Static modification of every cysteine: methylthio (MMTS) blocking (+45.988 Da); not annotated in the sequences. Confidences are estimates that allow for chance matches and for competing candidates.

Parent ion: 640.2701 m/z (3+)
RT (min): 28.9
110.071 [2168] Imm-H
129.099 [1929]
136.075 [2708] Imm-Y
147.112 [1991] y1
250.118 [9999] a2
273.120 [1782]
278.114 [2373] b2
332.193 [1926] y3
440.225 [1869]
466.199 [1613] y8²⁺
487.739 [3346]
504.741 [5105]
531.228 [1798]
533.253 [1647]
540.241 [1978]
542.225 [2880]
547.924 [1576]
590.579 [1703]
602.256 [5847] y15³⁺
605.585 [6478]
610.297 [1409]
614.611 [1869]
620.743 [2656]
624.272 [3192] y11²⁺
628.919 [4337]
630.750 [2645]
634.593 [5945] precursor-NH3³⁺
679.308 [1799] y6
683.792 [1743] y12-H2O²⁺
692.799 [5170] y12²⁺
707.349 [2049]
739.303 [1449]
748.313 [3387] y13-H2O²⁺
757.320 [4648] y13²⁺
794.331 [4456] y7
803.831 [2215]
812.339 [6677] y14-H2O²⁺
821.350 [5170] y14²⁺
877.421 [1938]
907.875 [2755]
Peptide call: NYQEHTNTHDMTDNAK
Est. probability: 99%
Calculated monoisotopic mass: 1917.7912 Da; Error: -1.4 ppm; From protein: Endoribonuclease (HPBE_LOCUS12292, A0A183FVF8); Protein's organism: Heligmosomoides polygyrus; Peptide ends: one end was not made by the enzyme; Residues the ladder does not order: T6-T8, M11-D13, N14-A15

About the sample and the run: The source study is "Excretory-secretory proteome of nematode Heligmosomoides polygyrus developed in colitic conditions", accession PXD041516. Organism(s): Heligmosomoides polygyrus bakeri. Recorded for this sample: material: excretory-secretory products; time: L4 stage (6 days post infection). Digestion was done with trypsin. The instrument was LTQ Orbitrap Elite.